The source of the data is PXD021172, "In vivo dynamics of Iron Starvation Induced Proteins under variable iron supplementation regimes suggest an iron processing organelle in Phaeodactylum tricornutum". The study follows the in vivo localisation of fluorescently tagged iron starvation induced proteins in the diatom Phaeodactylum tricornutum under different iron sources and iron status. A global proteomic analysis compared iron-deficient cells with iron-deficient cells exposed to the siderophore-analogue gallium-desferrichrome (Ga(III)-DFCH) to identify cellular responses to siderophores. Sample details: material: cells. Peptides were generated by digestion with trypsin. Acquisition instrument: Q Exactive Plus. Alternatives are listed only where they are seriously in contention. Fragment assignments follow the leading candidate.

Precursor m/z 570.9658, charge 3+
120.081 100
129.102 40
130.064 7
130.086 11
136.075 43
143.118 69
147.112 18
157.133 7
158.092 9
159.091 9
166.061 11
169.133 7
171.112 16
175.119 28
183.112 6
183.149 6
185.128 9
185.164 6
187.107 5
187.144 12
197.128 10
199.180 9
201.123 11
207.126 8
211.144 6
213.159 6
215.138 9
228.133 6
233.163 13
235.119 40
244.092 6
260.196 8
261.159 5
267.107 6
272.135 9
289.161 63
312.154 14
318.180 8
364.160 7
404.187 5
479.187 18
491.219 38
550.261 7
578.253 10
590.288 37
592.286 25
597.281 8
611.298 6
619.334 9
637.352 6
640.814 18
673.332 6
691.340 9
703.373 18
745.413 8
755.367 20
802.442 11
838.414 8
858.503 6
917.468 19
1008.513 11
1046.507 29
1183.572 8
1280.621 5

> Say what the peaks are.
[(175.119, "y1+"), (289.161, "y2+"), (404.187, "y3+"), (491.219, "y4+"), (590.288, "y5+"), (703.373, "y6+"), (802.442, "y7+"), (917.468, "y8+"), (1046.507, "y9+"), (1183.572, "y10+"), (592.286, "y10++"), (1280.621, "y11+"), (640.814, "y11++"), (171.112, "b2+"), (318.180, "b3+"), (1008.513, "b9+"), (158.092, "y1-NH3+"), (272.135, "y2-NH3+"), (143.118, "a2+"), (183.149, "int. LP-CO"), (185.164, "int. VL-CO"), (187.107, "int. VS"), (207.126, "int. PH-CO"), (211.144, "int. LP"), (213.159, "int. VL"), (233.163, "int. LF-CO"), (235.119, "int. PH"), (261.159, "int. LF"), (267.107, "int. HE"), (364.160, "int. PHE"), (479.187, "int. PHED"), (578.253, "int. PHEDV"), (691.340, "int. PHEDVL"), (120.081, "imm(F)")]

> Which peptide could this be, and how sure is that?
GLFLPHEDVLVSDNR (0.99)